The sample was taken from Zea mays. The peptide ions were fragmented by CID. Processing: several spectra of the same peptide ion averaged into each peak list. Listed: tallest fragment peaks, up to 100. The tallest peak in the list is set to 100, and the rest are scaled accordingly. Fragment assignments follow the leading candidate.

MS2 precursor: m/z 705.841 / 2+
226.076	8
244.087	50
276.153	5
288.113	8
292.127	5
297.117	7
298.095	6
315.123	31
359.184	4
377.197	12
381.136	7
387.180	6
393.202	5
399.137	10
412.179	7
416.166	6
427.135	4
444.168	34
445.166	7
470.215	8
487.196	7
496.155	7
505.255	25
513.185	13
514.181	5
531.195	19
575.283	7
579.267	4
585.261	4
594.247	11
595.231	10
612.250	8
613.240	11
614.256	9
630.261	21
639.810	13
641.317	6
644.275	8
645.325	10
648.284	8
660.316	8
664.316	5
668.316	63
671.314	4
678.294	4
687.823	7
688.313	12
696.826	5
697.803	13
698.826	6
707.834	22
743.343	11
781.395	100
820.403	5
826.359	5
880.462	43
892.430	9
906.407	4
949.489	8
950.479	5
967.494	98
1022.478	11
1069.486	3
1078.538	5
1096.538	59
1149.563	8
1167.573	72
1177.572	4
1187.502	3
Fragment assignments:
y2: 276.153
y3: 377.197
y4: 505.255
y5: 668.316
y6: 781.395
y7: 880.462
y8: 967.494
y9: 1096.538
y10: 1167.573
b2: 244.087
b3: 315.123
b4: 444.168
b5: 531.195
b6: 630.261
b7: 743.343
b8: 906.407
y3-H2O: 359.184
y8-H2O: 949.489
y8-NH3: 950.479
y9-H2O: 1078.538
y10-H2O: 1149.563
y10-H2O^2: 575.283
y11-NH3^2: 639.810
b2-H2O: 226.076
b3-H2O: 297.117
b3-NH3: 298.095
b4-NH3: 427.135
b5-H2O: 513.185
b6-H2O: 612.250
b6-NH3: 613.240
a4: 416.166
parent-H2O^2: 696.826
internal AES: 288.113
internal YQ: 292.127
internal AESV: 387.180
b4+i: 445.166
b5-H2O+i: 514.181
Sequence: N(deam)QAESVIYQTEK (55%); else NQ(deam)AESVIYQTEK (45%)
Localization is not certain.